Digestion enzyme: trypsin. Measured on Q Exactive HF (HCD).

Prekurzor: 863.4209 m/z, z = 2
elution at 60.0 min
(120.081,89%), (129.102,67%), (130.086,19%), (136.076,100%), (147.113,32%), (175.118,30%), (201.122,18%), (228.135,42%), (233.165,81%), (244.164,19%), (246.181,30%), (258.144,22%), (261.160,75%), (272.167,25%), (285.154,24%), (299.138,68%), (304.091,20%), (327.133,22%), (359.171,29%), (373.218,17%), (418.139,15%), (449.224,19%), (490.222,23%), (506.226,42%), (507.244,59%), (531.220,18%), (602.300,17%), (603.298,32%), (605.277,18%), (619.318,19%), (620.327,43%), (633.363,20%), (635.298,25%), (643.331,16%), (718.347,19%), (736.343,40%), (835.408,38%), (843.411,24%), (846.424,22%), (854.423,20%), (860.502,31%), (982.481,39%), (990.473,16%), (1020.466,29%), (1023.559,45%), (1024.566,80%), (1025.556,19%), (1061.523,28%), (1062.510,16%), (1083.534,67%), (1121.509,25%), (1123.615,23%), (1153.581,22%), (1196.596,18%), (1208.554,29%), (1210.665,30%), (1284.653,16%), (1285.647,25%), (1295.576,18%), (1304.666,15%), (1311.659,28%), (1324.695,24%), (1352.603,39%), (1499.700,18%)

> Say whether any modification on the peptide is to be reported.
Modifications to report: none.

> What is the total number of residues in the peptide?
Its length is 16 residues.

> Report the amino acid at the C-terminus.
Lysine (K).

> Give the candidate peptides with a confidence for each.
LFLGSSTGNMLVDDEK
Conf.: 99%
Competing matches: none close

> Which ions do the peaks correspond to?
120.08 F immonium | 233.17 a2 | 261.16 b2 | 129.10 y1-H2O | 1352.60 y13 | 147.11 y1 | 1020.47 y9 | 1208.55 y11 | 1121.51 y10 | 258.14 y2-H2O | 854.42 precursor-H2O++ | 130.09 y1-NH3 | 1295.58 y12 | 605.28 y5 | 990.47 b10-H2O